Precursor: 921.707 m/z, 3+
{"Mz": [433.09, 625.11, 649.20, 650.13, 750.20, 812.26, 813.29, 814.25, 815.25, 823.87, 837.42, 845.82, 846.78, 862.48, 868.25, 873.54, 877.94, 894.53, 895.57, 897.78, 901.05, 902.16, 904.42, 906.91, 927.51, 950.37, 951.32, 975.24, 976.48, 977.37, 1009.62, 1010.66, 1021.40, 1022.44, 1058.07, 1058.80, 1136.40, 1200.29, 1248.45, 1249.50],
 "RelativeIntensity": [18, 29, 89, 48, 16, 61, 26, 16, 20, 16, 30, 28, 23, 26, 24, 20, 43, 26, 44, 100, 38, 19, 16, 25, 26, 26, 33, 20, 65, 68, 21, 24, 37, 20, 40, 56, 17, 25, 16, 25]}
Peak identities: y3 433.09 | y5 649.20 | y6 812.26 | y7 975.24 | y12(2+) 815.25 | b4 750.20 | b5 837.42 | b6 950.37 | b7 1021.40 | b9 1248.45 | b14(2+) 976.48 | b15(2+) 1058.07 | b13-H3PO4(2+) 845.82 | b14-H3PO4(2+) 927.51 | y5+i 650.13 | y6+i 813.29 | b7+i 1022.44
Best hit: [+229.1629]-EM[+15.9949]DESLANLS[+79.9663]EDEYYSEEER [0.99]
PTMs: a TMT 6/10/11-plex tag on the N-terminus, oxidation on M2 and phosphorylation on S10 | Share of listed intensity explained: 44% | Bonds covered: 10 of 19 | Species: Homo sapiens | Observed mass: 2762.099 Da | Residues the ladder does not order: E1-E4, S10-E13, S16-E17, E18-R20

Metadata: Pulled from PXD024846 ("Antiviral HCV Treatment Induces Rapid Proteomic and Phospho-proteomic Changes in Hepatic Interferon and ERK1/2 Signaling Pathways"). The material is from Homo sapiens. Sample conditions: material: liver biopsy; clinical group: chronic hepatitis C virus infection; treatment: before and after direct-acting antiviral therapy mixed in TMT plex. The experiment used Orbitrap Fusion as its mass spectrometer. MS2 resolution: low (0.5 m/z tolerance).